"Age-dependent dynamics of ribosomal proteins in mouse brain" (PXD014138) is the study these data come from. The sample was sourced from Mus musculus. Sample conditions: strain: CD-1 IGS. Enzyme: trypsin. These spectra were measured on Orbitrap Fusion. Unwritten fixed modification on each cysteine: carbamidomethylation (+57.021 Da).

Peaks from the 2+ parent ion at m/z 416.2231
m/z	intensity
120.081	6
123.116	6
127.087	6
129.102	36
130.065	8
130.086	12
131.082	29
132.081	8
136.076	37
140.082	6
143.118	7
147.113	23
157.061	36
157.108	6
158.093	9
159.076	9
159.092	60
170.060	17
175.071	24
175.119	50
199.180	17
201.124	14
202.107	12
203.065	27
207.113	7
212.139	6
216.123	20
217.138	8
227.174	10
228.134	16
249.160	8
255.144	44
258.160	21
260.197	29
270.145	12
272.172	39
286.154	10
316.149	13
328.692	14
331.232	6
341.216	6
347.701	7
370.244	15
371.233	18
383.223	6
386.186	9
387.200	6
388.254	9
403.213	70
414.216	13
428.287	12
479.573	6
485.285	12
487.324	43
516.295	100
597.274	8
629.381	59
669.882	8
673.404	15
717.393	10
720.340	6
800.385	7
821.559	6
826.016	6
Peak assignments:
y1-18: 157.108
y1-17: 158.093
a2: 175.071
y1: 175.119
b2: 203.065
y2-17: 255.144
y2: 272.172
b3: 316.149
y3-17: 386.186
y3: 403.213
y4: 516.295
y5: 629.381
Peptide call: SDLLMPR [very high]
Mass error: -0.5 ppm
Intensity explained: 38%
Species: Mus musculus
Residues the ladder does not order: S1-D2